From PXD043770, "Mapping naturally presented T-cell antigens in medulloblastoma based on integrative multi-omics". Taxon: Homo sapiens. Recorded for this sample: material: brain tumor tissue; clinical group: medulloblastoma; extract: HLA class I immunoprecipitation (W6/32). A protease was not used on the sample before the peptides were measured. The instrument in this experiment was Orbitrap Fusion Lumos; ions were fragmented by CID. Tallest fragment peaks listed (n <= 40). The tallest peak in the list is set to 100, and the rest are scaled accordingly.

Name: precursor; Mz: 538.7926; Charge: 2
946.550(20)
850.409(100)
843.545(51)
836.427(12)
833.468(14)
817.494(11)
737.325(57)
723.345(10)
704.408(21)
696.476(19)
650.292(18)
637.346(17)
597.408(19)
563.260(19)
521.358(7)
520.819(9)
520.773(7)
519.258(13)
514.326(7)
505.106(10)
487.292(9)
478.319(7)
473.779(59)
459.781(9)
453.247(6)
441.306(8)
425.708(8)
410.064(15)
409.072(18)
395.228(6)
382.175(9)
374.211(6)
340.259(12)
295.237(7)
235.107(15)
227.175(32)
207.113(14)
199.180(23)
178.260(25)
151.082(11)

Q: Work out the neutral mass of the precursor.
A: First m/z − 1.00728, then × 2: 1075.571 Da.

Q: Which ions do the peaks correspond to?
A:
850.409 → y7
737.325 → y6
227.175 → b2
199.180 → a2
563.260 → y4
650.292 → y5
340.259 → b3
425.708 → y7^2
514.326 → b5

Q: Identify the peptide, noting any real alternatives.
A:
1. LLISSPFHY (prob. 99%)
Another precursor seems to contribute: YAFVRPVIL, 2+, precursor 539.33. Ions: b2 235.107, b3 382.175, y4 441.306, y5 597.408, b5 637.346, y6 696.476, b7 833.468, y7 843.545, b8 946.550